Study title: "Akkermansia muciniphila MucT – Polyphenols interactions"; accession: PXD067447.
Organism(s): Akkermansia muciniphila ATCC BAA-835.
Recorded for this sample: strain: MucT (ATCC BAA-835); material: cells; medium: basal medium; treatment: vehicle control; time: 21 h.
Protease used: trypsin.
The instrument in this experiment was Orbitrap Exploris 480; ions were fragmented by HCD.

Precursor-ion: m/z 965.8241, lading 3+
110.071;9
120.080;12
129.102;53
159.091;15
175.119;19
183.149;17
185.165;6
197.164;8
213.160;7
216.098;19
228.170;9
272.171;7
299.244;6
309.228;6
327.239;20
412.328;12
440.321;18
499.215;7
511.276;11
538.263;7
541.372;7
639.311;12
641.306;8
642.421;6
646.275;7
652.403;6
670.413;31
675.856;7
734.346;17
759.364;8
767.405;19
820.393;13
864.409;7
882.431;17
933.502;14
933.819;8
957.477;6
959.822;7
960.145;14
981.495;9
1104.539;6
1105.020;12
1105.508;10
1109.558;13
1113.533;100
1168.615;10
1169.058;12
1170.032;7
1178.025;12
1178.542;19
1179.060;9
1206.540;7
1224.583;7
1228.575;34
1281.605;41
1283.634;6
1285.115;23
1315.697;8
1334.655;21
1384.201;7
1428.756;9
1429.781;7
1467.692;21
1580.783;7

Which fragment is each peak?
120.080 = F immonium, 159.091 = W immonium, 175.119 = y1, 185.165 = VI-28 internal, 213.160 = VI internal, 216.098 = NT internal, 228.170 = b2, 299.244 = a3, 309.228 = b3-18, 327.239 = b3, 412.328 = a4, 440.321 = b4, 499.215 = PGNTE internal, 538.263 = y4, 541.372 = b5, 639.311 = y5, 641.306 = y11^2+, 642.421 = a6, 652.403 = b6-18, 670.413 = b6, 734.346 = y12^2+, 767.405 = y6, 864.409 = y14^2+, 882.431 = y7, 959.822 = precursor-18^3+, 960.145 = precursor-17^3+, 981.495 = y8, 1104.539 = y19-18^2+, 1105.020 = y19-17^2+, 1109.558 = y9, 1113.533 = y19^2+, 1168.615 = b11, 1169.058 = y20-18^2+, 1224.583 = y10, 1228.575 = y21^2+, 1281.605 = y11, 1285.115 = y22^2+, 1315.697 = b12, 1334.655 = y23^2+, 1384.201 = y24^2+, 1428.756 = b13, 1467.692 = y12, 1580.783 = y13

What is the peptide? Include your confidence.
* KVVITEPGNTEFLWGDQVDKTTFDR, 0.99

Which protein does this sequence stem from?
DNA-directed RNA polymerase subunit beta' (rpoC, B2UQY1), residues 1254 to 1278.

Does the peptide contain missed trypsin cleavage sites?
2; cleavage was missed after K1 and K20.

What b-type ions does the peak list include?
b2, b3, b4, b5, b6, b11, b12 and b13.